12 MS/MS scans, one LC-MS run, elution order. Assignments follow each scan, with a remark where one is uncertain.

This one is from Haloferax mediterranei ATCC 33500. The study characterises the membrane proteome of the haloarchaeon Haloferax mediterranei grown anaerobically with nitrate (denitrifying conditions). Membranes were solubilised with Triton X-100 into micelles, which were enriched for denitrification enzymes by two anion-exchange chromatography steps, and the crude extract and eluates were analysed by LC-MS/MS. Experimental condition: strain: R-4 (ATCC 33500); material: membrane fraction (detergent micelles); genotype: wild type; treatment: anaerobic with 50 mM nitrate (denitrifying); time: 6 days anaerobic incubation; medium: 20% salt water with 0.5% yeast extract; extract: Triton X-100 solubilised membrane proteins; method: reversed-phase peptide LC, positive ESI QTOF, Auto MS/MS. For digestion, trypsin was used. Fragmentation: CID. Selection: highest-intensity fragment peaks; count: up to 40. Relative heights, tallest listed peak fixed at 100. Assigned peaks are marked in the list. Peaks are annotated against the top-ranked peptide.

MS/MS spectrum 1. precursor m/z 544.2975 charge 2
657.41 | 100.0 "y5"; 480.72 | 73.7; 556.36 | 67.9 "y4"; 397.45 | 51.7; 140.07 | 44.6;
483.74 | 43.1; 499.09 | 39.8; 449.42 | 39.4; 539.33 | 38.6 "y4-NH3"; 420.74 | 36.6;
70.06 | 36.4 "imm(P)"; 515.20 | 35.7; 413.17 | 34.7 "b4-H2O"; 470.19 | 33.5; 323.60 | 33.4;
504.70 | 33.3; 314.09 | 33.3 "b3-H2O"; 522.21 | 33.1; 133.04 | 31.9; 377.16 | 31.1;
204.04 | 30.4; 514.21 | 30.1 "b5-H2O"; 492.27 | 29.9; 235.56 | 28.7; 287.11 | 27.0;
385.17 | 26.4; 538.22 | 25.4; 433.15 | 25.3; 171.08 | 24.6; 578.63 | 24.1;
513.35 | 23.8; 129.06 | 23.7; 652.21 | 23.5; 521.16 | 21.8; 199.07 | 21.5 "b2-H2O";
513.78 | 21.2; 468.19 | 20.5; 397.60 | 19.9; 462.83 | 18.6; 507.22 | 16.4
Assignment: ESDVTPLK[Carbamyl]R, probability 40%; or another sequence or form, probability 60%
Neutral mass: 1086.580 Da

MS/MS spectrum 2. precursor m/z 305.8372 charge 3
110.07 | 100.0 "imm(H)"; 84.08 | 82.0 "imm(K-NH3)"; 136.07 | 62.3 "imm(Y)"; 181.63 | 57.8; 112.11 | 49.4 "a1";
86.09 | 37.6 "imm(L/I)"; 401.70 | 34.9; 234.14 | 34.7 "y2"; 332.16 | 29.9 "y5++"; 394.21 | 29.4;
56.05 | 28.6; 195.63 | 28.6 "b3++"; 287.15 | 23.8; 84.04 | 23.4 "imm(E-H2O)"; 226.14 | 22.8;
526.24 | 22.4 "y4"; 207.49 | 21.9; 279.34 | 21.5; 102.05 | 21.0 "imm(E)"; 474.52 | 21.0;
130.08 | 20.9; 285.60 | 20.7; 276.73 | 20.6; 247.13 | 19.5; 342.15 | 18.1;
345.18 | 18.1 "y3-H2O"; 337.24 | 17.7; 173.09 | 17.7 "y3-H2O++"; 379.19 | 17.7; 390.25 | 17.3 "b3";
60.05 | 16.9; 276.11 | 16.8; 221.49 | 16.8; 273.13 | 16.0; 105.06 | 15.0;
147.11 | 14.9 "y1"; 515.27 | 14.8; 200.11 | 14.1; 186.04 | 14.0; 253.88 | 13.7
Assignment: [Delta:H(2)C(2)]-LLHYESK, probability 80%; or another sequence or form, probability 20%
Neutral mass: 914.490 Da

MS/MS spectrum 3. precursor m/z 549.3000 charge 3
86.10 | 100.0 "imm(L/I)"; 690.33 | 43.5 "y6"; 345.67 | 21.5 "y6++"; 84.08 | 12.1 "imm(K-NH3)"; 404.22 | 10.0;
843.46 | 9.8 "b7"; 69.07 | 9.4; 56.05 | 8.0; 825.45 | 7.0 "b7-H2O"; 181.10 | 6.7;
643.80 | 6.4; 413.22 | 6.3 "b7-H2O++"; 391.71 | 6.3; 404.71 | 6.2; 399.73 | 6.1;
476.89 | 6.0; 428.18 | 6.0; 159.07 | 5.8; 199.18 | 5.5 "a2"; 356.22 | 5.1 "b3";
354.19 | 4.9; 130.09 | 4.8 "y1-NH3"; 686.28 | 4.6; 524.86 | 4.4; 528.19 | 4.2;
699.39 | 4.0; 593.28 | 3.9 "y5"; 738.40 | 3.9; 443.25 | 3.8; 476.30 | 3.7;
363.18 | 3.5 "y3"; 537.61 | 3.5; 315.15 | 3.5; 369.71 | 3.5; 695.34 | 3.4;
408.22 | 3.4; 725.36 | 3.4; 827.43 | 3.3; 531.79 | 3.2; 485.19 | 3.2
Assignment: LIEK[Carbamyl]NTTIPTEESK, probability 25%; or [Carbamyl]-LIEKNTTIPTEESK, probability 10%; or another sequence or form, probability 65%
These differ only in where the modification sits.
Neutral mass: 1644.878 Da

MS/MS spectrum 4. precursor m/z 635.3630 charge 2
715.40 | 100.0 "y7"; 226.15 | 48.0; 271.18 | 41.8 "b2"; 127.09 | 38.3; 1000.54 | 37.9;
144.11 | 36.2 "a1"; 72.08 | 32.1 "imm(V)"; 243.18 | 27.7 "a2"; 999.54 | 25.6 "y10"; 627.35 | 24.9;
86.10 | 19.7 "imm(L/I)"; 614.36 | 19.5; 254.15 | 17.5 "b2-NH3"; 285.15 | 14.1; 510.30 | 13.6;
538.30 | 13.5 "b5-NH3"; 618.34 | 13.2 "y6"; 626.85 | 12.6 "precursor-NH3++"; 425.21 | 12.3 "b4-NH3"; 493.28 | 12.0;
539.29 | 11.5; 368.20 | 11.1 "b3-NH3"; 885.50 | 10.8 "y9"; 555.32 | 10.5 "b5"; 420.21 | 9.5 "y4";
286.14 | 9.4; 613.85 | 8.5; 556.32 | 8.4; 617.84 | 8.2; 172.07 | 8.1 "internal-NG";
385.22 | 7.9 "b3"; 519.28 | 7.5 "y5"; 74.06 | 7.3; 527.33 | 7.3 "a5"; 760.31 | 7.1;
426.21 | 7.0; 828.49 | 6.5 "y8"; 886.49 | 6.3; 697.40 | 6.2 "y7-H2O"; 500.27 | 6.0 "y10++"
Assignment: K[Carbamyl]VNGIPVVDGTK, probability 90%
Precursor mass error: +2.0 ppm
Matched intensity: 61%
Protein match: Nitrous-oxide reductase (nosZ, I3R9L6)
Neutral mass: 1268.711 Da

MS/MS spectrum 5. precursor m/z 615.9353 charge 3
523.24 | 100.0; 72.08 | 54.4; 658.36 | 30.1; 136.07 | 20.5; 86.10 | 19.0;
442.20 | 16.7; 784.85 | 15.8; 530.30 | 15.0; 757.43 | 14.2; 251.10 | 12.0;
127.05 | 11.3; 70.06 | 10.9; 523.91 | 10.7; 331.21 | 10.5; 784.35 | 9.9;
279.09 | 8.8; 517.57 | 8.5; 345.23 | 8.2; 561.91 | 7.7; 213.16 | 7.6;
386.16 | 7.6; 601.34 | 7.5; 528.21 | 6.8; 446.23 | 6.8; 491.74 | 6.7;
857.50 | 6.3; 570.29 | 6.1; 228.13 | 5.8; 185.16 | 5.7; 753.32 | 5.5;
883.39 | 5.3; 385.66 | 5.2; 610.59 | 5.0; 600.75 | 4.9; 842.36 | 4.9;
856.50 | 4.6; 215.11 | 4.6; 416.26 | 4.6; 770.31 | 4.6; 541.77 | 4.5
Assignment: no confident match
Neutral mass: 1844.784 Da

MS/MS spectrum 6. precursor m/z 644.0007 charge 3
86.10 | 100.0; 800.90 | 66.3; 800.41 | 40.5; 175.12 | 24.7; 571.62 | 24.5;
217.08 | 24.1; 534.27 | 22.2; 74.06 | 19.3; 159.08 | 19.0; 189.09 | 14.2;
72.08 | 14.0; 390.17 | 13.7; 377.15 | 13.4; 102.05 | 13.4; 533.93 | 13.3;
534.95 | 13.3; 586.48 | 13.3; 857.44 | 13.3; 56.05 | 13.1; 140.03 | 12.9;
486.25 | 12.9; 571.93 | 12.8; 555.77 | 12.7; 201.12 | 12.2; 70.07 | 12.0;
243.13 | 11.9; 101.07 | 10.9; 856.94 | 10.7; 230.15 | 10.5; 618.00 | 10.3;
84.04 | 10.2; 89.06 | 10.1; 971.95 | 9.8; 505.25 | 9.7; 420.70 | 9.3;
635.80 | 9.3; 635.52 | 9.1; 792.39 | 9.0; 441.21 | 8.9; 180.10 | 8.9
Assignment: no peptide assigned
Neutral mass: 1928.980 Da

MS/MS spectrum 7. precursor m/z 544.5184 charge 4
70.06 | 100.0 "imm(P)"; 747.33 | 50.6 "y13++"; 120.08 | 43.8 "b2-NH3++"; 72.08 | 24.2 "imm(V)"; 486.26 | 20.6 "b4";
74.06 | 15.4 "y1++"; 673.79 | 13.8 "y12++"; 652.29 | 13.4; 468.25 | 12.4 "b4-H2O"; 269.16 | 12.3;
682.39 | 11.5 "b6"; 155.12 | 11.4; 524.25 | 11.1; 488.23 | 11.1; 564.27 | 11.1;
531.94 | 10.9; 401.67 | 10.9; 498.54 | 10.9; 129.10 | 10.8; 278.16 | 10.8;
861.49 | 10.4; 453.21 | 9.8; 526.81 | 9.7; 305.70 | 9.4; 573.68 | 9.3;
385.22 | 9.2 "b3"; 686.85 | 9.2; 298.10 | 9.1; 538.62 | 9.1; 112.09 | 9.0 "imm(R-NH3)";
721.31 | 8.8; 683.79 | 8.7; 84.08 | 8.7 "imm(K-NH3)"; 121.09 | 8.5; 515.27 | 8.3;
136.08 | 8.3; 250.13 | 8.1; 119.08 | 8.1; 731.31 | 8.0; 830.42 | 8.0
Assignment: RVETPVFTSVGNVVNDEFK with a potassium ion in place of a proton (+37.956 Da); the site is not settled, probability 35%; or another sequence or form, probability 65%
Neutral mass: 2174.044 Da

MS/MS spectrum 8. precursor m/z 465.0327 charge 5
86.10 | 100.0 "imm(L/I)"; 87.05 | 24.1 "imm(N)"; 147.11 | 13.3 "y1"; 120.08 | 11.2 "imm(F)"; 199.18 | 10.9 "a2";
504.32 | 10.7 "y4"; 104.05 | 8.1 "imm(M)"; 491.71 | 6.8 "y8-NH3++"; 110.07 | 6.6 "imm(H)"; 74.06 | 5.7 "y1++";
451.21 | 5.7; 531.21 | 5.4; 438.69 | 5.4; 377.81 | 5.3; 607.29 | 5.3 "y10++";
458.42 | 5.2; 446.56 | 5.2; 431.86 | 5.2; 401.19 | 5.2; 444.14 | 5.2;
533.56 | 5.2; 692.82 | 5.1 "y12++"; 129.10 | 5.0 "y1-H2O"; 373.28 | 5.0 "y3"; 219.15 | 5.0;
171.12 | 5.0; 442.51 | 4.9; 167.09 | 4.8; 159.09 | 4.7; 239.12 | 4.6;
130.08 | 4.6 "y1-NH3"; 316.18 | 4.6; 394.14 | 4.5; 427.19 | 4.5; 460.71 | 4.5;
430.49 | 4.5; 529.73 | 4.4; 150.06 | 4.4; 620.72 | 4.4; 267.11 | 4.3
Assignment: IITHPNFNGNTLDNDIMLIK and a calcium ion in place of two protons (+37.947 Da), position not fixed by the fragments, probability 40%; or another sequence or form, probability 60%
Neutral mass: 2320.127 Da

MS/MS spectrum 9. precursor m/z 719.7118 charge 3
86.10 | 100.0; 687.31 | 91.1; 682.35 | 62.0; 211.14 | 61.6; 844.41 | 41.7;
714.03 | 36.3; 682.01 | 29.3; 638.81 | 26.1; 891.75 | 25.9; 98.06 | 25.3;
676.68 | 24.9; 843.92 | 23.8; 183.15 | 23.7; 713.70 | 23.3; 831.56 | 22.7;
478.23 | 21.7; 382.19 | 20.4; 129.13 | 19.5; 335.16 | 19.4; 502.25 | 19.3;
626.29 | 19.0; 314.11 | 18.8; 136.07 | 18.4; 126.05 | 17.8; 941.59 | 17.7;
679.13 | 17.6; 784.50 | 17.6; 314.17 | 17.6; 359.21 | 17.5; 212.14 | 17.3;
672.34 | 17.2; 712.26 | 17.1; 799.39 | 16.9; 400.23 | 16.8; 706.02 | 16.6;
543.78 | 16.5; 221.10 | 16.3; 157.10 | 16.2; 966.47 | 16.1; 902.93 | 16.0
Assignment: no confident match
Neutral mass: 2156.114 Da

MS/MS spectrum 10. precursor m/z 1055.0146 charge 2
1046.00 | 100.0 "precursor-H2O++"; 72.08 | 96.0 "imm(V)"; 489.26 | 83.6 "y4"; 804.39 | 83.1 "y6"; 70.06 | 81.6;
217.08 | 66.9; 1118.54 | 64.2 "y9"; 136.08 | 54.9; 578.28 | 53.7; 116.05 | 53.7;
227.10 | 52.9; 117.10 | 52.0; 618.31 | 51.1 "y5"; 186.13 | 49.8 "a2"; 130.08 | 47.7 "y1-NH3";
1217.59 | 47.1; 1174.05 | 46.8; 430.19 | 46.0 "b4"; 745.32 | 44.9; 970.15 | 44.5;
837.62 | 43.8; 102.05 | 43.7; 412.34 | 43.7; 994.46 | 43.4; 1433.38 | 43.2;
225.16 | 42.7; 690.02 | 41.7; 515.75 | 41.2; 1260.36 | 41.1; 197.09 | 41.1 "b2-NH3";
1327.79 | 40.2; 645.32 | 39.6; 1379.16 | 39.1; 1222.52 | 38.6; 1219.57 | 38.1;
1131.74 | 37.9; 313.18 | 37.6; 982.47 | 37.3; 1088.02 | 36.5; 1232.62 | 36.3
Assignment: VNN[Deamidated]TFDSVLNTVWEDNLK, probability 45%; or VN[Deamidated]NTFDSVLNTVWEDNLK, probability 30%; or another sequence or form, probability 25%
These differ only in where the modification sits.
Neutral mass: 2108.015 Da

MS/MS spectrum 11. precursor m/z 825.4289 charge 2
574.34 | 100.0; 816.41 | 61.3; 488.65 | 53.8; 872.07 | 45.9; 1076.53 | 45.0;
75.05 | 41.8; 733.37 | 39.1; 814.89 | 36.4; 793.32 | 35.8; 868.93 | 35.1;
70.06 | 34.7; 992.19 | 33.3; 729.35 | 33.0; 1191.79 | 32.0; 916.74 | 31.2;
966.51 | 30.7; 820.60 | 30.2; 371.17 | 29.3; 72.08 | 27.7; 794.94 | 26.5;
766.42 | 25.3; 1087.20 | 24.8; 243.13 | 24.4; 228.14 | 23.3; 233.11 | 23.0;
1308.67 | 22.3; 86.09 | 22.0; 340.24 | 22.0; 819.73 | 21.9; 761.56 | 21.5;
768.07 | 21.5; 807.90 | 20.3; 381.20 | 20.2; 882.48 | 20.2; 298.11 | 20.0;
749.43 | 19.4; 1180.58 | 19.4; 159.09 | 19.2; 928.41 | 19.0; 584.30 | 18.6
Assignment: no peptide assigned
Neutral mass: 1648.843 Da

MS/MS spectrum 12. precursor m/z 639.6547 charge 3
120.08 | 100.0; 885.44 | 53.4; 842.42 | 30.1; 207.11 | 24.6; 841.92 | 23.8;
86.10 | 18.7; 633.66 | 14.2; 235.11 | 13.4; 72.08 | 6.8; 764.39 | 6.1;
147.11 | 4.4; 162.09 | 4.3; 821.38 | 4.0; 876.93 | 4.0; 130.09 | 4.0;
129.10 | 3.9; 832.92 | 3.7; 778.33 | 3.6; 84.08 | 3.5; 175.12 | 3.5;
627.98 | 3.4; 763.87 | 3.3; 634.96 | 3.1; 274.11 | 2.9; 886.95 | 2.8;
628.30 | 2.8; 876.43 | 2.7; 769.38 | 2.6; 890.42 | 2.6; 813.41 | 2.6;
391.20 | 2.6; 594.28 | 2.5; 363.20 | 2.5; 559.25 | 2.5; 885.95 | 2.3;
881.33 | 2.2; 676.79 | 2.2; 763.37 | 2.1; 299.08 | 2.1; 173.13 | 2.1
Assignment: no confident match
Neutral mass: 1915.942 Da